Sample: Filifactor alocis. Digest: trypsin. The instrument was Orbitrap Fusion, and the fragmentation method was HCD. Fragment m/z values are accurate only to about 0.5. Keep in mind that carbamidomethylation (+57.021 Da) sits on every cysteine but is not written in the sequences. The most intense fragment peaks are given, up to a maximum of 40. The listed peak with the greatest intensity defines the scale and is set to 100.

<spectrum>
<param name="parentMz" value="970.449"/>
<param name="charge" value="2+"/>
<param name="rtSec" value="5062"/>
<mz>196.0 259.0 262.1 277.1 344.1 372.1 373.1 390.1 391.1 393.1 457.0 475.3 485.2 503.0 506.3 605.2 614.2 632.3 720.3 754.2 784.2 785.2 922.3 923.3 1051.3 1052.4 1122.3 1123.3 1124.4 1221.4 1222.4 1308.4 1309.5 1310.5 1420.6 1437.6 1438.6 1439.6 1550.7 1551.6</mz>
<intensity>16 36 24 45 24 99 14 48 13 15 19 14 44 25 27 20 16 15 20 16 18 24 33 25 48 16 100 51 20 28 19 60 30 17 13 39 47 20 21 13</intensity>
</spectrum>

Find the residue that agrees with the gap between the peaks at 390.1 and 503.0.
That is a gap of 112.9, so it matches leucine or isoleucine (L/I) (residue mass 113.1).

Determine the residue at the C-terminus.
K, lysine.

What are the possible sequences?
EM(+15.99)LLESVAESDDVLMDK (99%)

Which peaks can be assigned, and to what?
y2 (262.1), y3 (393.1), y4 (506.3), y5 (605.2), y6 (720.3), y8 (922.3), y9 (1051.3), y10 (1122.3), y11 (1221.4), y12 (1308.4), y13 (1437.6), y14 (1550.7), b2 (277.1), b3 (390.1), b4 (503.0), b5 (632.3), y13-NH3 (1420.6), b2-H2O (259.0), b3-H2O (372.1), b4-H2O (485.2), b5-H2O (614.2), a4 (475.3), b3-H2O isotope (373.1), b3 isotope (391.1), y8 isotope (923.3), y9 isotope (1052.4), y10 isotope (1123.3), y11 isotope (1222.4), y12 isotope (1309.5), y14 isotope (1551.6)

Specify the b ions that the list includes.
b2, b3, b4 and b5.

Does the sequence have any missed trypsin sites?
No, none.